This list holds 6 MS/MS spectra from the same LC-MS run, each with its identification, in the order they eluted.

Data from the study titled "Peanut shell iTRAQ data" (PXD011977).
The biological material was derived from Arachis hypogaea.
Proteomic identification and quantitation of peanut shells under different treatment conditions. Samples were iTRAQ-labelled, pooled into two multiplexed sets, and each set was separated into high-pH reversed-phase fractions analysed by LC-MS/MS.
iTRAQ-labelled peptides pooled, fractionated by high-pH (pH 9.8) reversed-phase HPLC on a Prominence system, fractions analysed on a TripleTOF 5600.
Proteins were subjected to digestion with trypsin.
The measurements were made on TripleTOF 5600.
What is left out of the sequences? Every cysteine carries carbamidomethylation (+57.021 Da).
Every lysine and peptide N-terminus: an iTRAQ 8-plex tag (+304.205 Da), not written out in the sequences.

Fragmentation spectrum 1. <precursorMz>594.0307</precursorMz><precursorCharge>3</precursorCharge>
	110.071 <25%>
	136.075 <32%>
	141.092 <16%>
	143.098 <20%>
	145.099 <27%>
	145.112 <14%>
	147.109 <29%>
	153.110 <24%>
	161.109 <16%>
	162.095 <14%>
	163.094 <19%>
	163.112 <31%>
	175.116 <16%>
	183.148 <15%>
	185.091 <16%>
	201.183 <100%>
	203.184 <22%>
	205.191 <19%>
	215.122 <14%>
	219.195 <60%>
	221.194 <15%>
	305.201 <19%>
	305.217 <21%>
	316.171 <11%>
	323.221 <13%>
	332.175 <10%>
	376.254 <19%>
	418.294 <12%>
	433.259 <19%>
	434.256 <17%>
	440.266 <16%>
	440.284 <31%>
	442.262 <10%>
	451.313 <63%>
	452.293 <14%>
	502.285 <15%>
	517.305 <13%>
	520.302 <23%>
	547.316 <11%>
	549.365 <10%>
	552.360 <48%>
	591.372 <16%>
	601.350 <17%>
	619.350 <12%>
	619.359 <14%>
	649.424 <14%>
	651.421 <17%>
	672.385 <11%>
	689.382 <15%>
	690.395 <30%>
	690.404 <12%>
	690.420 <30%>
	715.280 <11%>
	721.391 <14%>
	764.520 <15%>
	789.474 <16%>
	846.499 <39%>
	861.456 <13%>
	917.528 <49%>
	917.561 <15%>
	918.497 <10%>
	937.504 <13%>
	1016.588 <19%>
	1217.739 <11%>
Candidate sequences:
- QSVAVGAVIVTK (very high)
Mods: only the fixed ones; Protein's organism: Arachis hypogaea; Stretches of unproven order: Q1-S2
Explained peaks:
| m/z | ion |
|---|---|
| 451.313 | y(1) |
| 917.528 | b(7) |
| 552.360 | y(2) |
| 846.499 | b(6) |
| 520.302 | b(2) |
| 1016.588 | b(8) |
| 651.421 | y(3) |
| 601.350 | b(3)-H2O |
| 789.474 | b(5) |
| 591.372 | a(3) |
| 502.285 | b(2)-H2O |
| 764.520 | y(4) |
| 619.359 | b(3) |
| 690.404 | b(4) |
| 672.385 | b(4)-H2O |

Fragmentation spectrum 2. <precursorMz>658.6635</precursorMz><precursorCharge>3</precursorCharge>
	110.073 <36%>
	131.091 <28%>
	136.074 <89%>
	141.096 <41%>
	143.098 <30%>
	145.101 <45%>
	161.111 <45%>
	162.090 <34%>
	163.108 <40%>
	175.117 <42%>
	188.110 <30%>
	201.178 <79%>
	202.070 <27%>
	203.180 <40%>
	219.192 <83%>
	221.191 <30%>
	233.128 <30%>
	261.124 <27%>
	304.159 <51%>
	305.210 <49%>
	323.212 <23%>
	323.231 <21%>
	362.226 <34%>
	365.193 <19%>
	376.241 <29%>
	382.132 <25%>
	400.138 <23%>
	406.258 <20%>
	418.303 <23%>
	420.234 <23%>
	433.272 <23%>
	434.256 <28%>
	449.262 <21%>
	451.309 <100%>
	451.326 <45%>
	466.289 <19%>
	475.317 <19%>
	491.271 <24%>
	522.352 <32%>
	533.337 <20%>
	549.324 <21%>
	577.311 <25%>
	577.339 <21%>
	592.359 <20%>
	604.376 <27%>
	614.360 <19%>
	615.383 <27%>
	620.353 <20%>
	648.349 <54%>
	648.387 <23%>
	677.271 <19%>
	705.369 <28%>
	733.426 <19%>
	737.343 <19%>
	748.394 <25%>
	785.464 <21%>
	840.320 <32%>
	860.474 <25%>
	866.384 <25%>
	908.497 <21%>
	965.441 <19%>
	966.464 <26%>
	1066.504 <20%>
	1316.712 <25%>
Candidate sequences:
- GSQAPYLIYEEDER (very high)
Mods: only the fixed ones; Stretches of unproven order: P5-Y6, E10-D12
Explained peaks:
| m/z | ion |
|---|---|
| 136.074 | immonium Y |
| 648.349 | b(4) |
| 304.159 | y(2) |
| 305.210 | whole tag |
| 175.117 | y(1) |
| 362.226 | b(1) |
| 840.320 | y(6) |
| 577.311 | b(3) |
| 549.324 | a(3) |
| 449.262 | b(2) |
| 1066.504 | y(8) |
| 677.271 | y(5) |

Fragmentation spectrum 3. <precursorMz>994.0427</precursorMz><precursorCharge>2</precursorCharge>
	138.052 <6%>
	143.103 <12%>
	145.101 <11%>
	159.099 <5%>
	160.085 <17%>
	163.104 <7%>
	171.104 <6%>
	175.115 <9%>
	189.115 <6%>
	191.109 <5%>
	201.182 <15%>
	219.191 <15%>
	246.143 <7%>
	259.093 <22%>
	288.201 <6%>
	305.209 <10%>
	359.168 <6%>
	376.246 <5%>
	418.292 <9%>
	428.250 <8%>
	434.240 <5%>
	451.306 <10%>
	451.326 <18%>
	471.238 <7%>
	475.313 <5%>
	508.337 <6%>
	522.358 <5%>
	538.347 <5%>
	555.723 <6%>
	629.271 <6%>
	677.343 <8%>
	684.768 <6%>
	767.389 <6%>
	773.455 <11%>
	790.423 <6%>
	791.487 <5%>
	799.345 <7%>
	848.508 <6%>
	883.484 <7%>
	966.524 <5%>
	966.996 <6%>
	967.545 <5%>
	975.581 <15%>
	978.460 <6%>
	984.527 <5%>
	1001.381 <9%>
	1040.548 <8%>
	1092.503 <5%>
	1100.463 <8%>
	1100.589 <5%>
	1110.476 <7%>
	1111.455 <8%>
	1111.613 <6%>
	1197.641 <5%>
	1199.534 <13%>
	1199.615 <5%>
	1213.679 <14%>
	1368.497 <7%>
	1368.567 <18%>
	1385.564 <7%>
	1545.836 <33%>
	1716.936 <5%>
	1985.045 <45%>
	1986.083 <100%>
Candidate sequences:
- QEDLSYVGIHIPVGR (high)
Mods: only the fixed ones; Protein's organism: Arachis hypogaea; Stretches of unproven order: Q1-D3, S5-V7, I9-R15
Explained peaks:
| m/z | ion |
|---|---|
| 677.343 | b(3) |
| 790.423 | b(4) |
| 848.508 | y(8) |
| 791.487 | y(7) |

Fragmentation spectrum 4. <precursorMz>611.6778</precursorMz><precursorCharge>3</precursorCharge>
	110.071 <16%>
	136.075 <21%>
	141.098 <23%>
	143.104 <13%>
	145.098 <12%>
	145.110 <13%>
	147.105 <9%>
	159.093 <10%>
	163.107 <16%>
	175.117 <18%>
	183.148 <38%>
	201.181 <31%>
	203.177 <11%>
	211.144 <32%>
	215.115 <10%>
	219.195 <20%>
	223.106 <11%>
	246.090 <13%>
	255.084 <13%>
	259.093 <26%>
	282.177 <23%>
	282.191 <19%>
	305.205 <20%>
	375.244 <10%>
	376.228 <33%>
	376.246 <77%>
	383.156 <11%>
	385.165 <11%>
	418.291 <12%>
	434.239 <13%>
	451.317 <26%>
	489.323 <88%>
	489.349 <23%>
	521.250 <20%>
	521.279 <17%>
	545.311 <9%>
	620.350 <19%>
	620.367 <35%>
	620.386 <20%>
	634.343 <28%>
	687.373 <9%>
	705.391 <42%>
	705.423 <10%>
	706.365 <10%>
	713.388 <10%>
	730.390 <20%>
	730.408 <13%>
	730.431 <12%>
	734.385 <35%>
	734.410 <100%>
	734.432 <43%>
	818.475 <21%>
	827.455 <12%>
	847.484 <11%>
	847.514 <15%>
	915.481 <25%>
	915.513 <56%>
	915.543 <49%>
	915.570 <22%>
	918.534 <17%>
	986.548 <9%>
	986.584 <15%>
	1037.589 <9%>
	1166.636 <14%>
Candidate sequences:
- AIMNIAPLAISTTGR (very high)
Mods: only the fixed ones; Stretches of unproven order: I10-S11, T12-G14
Explained peaks:
| m/z | ion |
|---|---|
| 734.410 | b(4) |
| 489.323 | b(2) |
| 376.246 | b(1) |
| 915.513 | y(9) |
| 705.391 | y(7) |
| 620.367 | b(3) |
| 634.343 | y(6) |
| 282.177 | internal IAP |
| 818.475 | y(8) |
| 175.117 | y(1) |
| 918.534 | b(6) |
| 847.514 | b(5) |
| 434.239 | y(4) |
| 215.115 | y(2)-NH3 |
| 986.548 | y(10) |
| 687.373 | y(7)-H2O |

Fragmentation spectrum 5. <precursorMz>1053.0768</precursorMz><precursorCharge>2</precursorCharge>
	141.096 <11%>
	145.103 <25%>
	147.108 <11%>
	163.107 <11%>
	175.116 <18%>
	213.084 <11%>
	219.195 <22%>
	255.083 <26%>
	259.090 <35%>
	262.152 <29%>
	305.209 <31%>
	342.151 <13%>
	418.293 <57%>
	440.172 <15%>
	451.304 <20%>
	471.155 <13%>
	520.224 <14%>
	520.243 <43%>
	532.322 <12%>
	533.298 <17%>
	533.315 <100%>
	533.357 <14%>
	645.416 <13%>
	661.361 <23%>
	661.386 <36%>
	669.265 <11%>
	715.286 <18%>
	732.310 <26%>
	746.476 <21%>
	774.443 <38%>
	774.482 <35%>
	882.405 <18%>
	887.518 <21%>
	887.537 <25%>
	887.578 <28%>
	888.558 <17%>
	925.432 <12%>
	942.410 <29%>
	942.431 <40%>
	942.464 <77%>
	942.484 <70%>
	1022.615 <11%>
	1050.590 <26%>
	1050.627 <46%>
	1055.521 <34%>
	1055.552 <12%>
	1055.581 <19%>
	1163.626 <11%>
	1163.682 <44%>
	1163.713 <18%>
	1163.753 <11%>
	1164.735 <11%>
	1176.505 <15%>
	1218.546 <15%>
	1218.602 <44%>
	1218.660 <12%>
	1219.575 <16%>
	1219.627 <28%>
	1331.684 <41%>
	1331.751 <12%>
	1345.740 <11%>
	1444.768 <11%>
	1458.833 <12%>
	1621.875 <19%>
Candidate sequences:
- LDQLIYIPLPDEESR (very high)
Mods: only the fixed ones; Protein's organism: Arachis hypogaea; Stretches of unproven order: P8-L9, P10-D11
Explained peaks:
| m/z | ion |
|---|---|
| 533.315 | b(2) |
| 942.464 | y(8) |
| 418.293 | b(1) |
| 1050.627 | b(6) |
| 1218.602 | y(10) |
| 520.243 | y(4) |
| 1331.684 | y(11) |
| 661.386 | b(3) |
| 262.152 | y(2) |
| 732.310 | y(6) |
| 887.537 | b(5) |
| 715.286 | y(6)-NH3 |
| 1163.713 | b(7) |
| 175.116 | y(1) |
| 1055.552 | y(9) |
| 925.432 | y(8)-NH3 |
| 1444.768 | y(12) |
| 1022.615 | a(6) |

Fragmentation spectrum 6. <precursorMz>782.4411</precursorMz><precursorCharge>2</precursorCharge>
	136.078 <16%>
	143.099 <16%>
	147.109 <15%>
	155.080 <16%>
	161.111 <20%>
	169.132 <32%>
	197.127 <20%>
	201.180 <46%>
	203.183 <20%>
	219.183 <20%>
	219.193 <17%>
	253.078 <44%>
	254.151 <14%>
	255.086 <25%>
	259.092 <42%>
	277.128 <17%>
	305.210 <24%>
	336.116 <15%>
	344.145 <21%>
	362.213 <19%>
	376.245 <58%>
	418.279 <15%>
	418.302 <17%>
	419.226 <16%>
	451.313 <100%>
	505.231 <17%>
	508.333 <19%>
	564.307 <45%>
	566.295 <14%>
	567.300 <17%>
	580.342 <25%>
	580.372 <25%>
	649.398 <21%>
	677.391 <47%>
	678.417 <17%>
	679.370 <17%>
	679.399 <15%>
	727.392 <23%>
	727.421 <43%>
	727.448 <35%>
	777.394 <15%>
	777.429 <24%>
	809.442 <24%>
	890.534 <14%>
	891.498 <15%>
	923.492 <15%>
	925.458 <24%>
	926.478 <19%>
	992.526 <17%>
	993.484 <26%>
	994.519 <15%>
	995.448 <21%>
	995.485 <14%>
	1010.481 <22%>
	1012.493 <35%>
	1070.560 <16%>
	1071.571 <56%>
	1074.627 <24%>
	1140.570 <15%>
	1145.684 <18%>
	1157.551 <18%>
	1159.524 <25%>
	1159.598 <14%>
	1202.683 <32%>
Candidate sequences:
- LTEEILAAGPVF (high)
Mods: only the fixed ones; Stretches of unproven order: T2-E4, I5-A7, P10-F12
Explained peaks:
| m/z | ion |
|---|---|
| 1202.683 | b(9) |
| 777.429 | b(4) |
| 305.210 | whole tag |
| 1074.627 | b(7) |
| 362.213 | y(3) |
| 1145.684 | b(8) |
| 418.302 | b(1) |
| 419.226 | y(4) |